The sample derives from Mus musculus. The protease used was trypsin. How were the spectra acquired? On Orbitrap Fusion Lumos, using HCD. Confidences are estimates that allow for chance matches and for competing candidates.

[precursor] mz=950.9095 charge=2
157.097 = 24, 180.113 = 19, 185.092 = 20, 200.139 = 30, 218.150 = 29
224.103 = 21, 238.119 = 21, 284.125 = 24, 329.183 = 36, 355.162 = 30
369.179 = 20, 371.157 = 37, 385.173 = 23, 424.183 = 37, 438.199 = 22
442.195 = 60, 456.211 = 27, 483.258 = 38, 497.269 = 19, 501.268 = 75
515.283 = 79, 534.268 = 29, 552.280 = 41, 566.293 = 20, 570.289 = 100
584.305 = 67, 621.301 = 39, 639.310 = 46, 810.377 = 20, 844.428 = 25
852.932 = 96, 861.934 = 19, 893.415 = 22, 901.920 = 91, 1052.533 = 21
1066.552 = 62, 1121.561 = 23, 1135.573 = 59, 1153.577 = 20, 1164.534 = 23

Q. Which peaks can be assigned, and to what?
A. y_2 +AK at 218.15, y_5 +PAE at 515.28, y_7 +KS[+79.9663] at 810.38, y_11 at 1164.53, b_2 +SP at 185.09, b_4 +GE at 371.16, b_5 +A at 442.20, b_6 +K at 570.29, y_2-H2O at 200.14, y_3-H2O at 329.18, y_5-H2O at 497.27, y_6-H3PO4 at 584.31, y_11-H3PO4 at 1066.55, b_3-H2O at 224.10, b_5-H2O at 424.18, b_6-H2O at 552.28, b_7-H3PO4 at 639.31, b_12-H3PO4 at 1121.56, a_2 at 157.10, prec-H3PO4^2 at 901.92, internal PGE at 284.13, internal PGEA at 355.16, internal PAEA at 369.18, internal PGEAK at 483.26

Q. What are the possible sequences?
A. {"SPGEAKS[+79.9663]PGEAKS[+79.9663]PAEAK": 0.95, "S[+79.9663]PGEAKSPGEAKS[+79.9663]PAEAK": 0.05}
The site of the modification is ambiguous.

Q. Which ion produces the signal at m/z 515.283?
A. The ion observed at m/z 515.283 is y_5. It represents the last 5 residues (PAEAK), charge 1+.

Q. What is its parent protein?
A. Neurofilament heavy polypeptide (Nefh, P19246), residues 523 to 540.

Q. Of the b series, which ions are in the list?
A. b2, b4, b5 and b6.

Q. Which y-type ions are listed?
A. y2, y5, y7 and y11.